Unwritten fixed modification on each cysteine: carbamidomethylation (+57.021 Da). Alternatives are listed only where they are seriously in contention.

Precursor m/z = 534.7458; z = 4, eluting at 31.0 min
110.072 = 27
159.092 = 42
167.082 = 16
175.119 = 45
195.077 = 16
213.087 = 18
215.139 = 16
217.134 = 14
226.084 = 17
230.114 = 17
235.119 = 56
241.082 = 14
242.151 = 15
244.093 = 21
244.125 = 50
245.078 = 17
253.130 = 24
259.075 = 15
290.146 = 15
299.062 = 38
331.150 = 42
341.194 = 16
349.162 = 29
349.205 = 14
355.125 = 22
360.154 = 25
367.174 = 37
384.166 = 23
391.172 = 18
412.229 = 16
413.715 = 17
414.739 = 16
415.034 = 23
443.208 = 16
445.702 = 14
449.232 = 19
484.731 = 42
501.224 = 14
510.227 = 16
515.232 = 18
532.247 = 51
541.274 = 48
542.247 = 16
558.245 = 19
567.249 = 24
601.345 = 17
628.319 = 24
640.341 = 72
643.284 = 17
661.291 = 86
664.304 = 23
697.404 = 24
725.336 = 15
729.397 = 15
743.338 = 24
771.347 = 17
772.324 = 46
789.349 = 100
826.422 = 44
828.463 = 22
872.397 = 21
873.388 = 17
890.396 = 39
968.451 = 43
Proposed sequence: HPNSPLDEENLTQENQDR
Probability correct: 99%
Precursor mass error: +1.2 ppm; Intensity explained: 45%; Source protein: Alpha-1-antichymotrypsin (SERPINA3, P01011); Taxon: Homo sapiens; Observed mass: 2134.954 Da
Marked peaks:
110.072 = 27 immonium H
159.092 = 42 unassigned
167.082 = 16 unassigned
175.119 = 45 y1
195.077 = 16 unassigned
213.087 = 18 unassigned
215.139 = 16 LT internal
217.134 = 14 unassigned
226.084 = 17 EN-H2O internal
230.114 = 17 TQ internal
235.119 = 56 b2
241.082 = 14 unassigned
242.151 = 15 unassigned
244.093 = 21 EN internal
244.125 = 50 unassigned
245.078 = 17 DE internal
253.130 = 24 unassigned
259.075 = 15 unassigned
290.146 = 15 y2
299.062 = 38 unassigned
331.150 = 42 y5²⁺
341.194 = 16 unassigned
349.162 = 29 b3
349.205 = 14 unassigned
355.125 = 22 unassigned
360.154 = 25 unassigned
367.174 = 37 unassigned
384.166 = 23 unassigned
391.172 = 18 unassigned
412.229 = 16 unassigned
413.715 = 17 unassigned
414.739 = 16 unassigned
415.034 = 23 unassigned
443.208 = 16 unassigned
445.702 = 14 b8²⁺
449.232 = 19 unassigned
484.731 = 42 unassigned
501.224 = 14 b9-H2O²⁺
510.227 = 16 b9²⁺
515.232 = 18 b5-H2O
532.247 = 51 y4
541.274 = 48 unassigned
542.247 = 16 unassigned
558.245 = 19 b10-H2O²⁺
567.249 = 24 b10²⁺
601.345 = 17 unassigned
628.319 = 24 b6-H2O
640.341 = 72 unassigned
643.284 = 17 y5-H2O
661.291 = 86 y5
664.304 = 23 unassigned
697.404 = 24 unassigned
725.336 = 15 unassigned
729.397 = 15 unassigned
743.338 = 24 unassigned
771.347 = 17 unassigned
772.324 = 46 y6-NH3
789.349 = 100 y6
826.422 = 44 unassigned
828.463 = 22 unassigned
872.397 = 21 b8-H2O
873.388 = 17 unassigned
890.396 = 39 b8
968.451 = 43 unassigned

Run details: Taxon: Homo sapiens. MS/MS fragmentation: HCD.